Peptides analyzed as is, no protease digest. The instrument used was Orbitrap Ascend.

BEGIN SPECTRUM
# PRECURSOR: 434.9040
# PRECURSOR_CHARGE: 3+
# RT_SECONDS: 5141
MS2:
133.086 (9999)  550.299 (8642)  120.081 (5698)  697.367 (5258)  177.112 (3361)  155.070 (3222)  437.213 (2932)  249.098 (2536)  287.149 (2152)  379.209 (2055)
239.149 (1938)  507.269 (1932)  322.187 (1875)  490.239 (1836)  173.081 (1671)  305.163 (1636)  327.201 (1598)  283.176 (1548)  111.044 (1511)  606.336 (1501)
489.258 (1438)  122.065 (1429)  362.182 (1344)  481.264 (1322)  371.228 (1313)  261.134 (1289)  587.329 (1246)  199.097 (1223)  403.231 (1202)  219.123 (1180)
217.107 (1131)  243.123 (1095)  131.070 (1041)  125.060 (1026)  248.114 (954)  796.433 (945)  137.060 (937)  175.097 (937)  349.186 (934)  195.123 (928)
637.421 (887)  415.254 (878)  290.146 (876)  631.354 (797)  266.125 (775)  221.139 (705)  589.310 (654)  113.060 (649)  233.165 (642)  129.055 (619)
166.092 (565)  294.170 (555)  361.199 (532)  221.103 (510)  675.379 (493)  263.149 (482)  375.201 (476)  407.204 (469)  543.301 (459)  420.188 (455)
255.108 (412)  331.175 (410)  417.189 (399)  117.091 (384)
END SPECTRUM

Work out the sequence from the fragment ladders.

Precursor m/z = 434.9040, charge = 3+, neutral mass = 1301.690 Da.

y ladder (C-terminus first), start = water + proton (19.018):
y2 322.187: +303.169 = possibly F + R
y3 437.213: +115.026 = D
y4 550.299: +113.086 = L/I
y5 697.367: +147.068 = F
y6 796.433: +99.066 = V
From the final y ion to the whole peptide (MH+): 506.26 = a gap, left open

Reading the b ions from the N-terminus, with a proton (1.007) as the start:
b2 266.125: +265.118 = possibly H + Q
b3 379.209: +113.084 = L/I
b4 507.269: +128.060 = Q
b5 606.336: +99.067 = V

What the steps support is [265.118 Da]LQVFLD[303.169 Da]; they leave the rest open. L stands for leucine or isoleucine, which have the same mass.

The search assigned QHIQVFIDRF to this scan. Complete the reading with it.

QH weighs 265.117, for the gap of 265.118.
RF weighs 303.170, for the gap of 303.169.
Calculated mass 1301.688 Da; observed 1301.690 Da.

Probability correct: 99%
Peaks accounted for: [(120.081, "F immonium"), (248.114, "b2-H2O+"), (249.098, "b2-NH3+"), (266.125, "b2+"), (305.163, "y2-NH3+"), (322.187, "y2+"), (349.186, "y5++"), (361.199, "b3-H2O+"), (362.182, "b3-NH3+"), (375.201, "internal-QVF"), (379.209, "b3+"), (420.188, "y3-NH3+"), (437.213, "y3+"), (489.258, "b4-H2O+"), (490.239, "b4-NH3+"), (507.269, "b4+"), (550.299, "y4+"), (589.310, "b5-NH3+"), (606.336, "b5+"), (697.367, "y5+"), (796.433, "y6+")]